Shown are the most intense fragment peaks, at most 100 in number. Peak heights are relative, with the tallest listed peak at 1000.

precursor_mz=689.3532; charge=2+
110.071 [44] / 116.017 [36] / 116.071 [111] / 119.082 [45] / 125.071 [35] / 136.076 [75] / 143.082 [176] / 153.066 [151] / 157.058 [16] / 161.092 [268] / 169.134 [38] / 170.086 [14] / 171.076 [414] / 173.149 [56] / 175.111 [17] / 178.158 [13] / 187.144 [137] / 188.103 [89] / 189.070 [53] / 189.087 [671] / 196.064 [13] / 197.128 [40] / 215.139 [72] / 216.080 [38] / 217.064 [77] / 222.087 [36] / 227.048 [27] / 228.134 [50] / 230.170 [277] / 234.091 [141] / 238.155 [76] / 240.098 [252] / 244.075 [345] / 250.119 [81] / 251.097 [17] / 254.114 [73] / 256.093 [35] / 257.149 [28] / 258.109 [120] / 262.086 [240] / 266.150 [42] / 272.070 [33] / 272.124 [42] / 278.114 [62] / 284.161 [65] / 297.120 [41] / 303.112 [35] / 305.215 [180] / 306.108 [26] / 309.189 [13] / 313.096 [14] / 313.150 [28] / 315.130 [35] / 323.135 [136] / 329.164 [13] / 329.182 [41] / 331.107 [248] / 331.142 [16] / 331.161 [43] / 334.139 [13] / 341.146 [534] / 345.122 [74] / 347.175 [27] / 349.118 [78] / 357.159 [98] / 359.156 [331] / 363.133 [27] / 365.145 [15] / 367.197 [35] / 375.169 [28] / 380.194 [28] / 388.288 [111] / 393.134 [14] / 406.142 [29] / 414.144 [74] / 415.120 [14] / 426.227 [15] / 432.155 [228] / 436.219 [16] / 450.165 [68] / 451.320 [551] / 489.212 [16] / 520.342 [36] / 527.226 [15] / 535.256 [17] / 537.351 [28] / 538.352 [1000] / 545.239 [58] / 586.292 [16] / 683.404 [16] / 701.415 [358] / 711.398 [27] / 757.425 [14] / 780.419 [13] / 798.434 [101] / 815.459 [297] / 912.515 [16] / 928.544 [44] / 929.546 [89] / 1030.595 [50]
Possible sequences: {"STC[Carbamidomethyl]TINYSK[TMTpro]": "99%"}
Modified residues: carbamidomethylation on C3 and a TMTpro tag on K9; Elemental formula: C52[13C]7H97N13[15N]2O20S; Calculated monoisotopic mass: 1376.6931 Da; From protein: Alpha-aminoadipic semialdehyde dehydrogenase (ALDH7A1, P49419); Protein positions: 520-528; Neutral mass: 1376.692 Da; Order not shown by the fragments: S1-T2
Peak assignments: y1 451.320 | y2 538.352 | y3 701.415 | y4 815.459 | y5 928.544 | b2 189.087 | b3 349.118 | b4 450.165 | y2-H2O 520.342 | y3-H2O 683.404 | y4-NH3 798.434 | b2-H2O 171.076 | b3-H2O 331.107 | b4-H2O 432.155 | b5-H2O 545.239 | a2 161.092 | internal TI-CO 187.144 | internal TI-H2O 197.128 | internal TI 215.139 | internal IN 228.134 | internal TC[Carbamidomethyl]-CO 234.091 | internal TC[Carbamidomethyl]-H2O 244.075 | internal NY-CO 250.119 | internal TC[Carbamidomethyl] 262.086 | internal NY 278.114 | internal TIN 329.182 | internal TC[Carbamidomethyl]T-H2O 345.122 | internal C[Carbamidomethyl]TI-H2O 357.159 | internal TC[Carbamidomethyl]T 363.133 | internal NYS 365.145 | internal C[Carbamidomethyl]TI 375.169 | internal C[Carbamidomethyl]TIN 489.212 | immonium Y 136.076 | tag ion 305.215

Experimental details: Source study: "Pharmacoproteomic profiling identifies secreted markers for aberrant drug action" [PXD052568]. The sample is from Homo sapiens. Experimental condition: strain: HepaRG. Protein cleavage by trypsin.